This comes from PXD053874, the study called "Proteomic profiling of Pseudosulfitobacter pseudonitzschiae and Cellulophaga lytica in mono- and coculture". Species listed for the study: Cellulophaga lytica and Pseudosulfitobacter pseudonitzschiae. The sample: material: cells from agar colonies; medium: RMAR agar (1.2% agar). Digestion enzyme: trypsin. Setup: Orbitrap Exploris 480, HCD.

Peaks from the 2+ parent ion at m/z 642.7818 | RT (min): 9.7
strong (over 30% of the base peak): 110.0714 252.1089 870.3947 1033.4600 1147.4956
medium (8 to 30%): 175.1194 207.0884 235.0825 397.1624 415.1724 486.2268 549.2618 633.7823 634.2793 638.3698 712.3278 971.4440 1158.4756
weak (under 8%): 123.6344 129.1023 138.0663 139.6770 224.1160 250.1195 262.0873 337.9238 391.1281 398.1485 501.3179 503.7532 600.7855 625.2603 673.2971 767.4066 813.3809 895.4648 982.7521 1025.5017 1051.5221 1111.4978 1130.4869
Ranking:
1. HNYGTYGSTER (90%)
Molecular formula: C54H77N17O20
Calculated monoisotopic mass: 1283.5531 Da
Precursor error: -3.1 ppm
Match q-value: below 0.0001
Protein: Alpha-2-macroglobulin domain protein (Celly_1124, F0RFK4)
Location: 1568-1578
Fragment matches:
110.0714 Imm-H
175.1194 y1+
224.1160 a2+
235.0825 b2-NH3+
252.1089 b2+
397.1624 b7++
398.1485 b3-NH3+
415.1724 b3+
549.2618 y5+
633.7823 prec-H2O++
634.2793 prec-NH3++
712.3278 y6+
813.3809 y7+
870.3947 y8+
1033.4600 y9+
1130.4869 y10-NH3+
1147.4956 y10+